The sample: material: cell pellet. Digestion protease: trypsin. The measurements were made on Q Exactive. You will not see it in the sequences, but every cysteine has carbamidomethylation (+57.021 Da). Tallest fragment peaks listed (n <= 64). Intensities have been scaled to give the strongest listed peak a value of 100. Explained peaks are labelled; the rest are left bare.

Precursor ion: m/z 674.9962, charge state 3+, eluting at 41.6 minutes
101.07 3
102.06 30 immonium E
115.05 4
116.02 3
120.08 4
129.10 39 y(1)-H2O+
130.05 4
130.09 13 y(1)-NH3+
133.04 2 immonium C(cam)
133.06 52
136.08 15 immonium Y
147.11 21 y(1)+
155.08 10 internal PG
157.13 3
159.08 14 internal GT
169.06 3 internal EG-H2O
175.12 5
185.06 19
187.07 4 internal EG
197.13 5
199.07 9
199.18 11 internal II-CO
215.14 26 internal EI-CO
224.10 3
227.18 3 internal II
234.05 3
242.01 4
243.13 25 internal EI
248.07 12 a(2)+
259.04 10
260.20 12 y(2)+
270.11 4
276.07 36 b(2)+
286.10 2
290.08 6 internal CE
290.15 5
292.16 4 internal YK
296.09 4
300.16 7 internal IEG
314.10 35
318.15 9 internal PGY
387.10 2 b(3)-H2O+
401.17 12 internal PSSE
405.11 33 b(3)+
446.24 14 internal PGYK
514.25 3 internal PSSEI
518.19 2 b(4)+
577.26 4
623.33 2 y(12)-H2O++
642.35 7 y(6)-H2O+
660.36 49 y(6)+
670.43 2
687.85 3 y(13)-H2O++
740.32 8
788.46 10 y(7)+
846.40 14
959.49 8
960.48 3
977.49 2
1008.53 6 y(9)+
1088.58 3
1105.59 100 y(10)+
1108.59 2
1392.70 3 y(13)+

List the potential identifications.
DCEIIEGTPGYKPSSEIK [secure]

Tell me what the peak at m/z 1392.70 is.
m/z 1392.70 is y(13)+: the last 13 residues (EGTPGYKPSSEIK), charge 1+.